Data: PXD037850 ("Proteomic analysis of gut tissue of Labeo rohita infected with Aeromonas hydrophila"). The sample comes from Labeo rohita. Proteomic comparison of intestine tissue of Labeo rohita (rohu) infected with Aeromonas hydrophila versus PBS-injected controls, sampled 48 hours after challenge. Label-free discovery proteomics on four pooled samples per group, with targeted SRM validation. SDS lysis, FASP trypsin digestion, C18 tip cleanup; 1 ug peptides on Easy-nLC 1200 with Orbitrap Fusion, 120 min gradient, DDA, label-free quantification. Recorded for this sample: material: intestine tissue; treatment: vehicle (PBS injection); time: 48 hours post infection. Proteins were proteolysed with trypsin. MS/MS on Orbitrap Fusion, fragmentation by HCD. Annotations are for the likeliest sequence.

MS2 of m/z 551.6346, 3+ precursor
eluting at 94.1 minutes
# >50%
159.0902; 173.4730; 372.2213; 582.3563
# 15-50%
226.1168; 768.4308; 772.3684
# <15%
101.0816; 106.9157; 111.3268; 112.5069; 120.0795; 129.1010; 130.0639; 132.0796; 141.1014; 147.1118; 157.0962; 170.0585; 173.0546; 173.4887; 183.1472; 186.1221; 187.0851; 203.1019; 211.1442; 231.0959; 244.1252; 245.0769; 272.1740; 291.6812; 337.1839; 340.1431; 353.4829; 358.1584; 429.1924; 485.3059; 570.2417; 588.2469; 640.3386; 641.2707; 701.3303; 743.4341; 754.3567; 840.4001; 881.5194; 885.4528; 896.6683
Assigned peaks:
  147.1118 y1 +K
  372.2213 y3 +PQ
  485.3059 y4 +L
  582.3563 y5 +P
  291.6812 y5++
  768.4308 y6 +W
  881.5194 y7 +L
  231.0959 b2 +TE
  588.2469 b5 +LDE
  701.3303 b6 +I
  772.3684 b7 +A
  885.4528 b8 +L
  129.1010 y1-H2O
  570.2417 b5-H2O
  754.3567 b7-H2O
  203.1019 a2
  183.1472 internal PL-CO
  211.1442 internal PL
  226.1168 internal PQ
  245.0769 internal DE
  358.1584 internal ELD
  429.1924 internal DEIA
  159.0902 imm(W)
Likeliest peptide: TELDEIALWPLPQK (confidence 0.99)
Formula: C77H121N17O23
Precursor error: -0.1 ppm
Matched intensity: 68%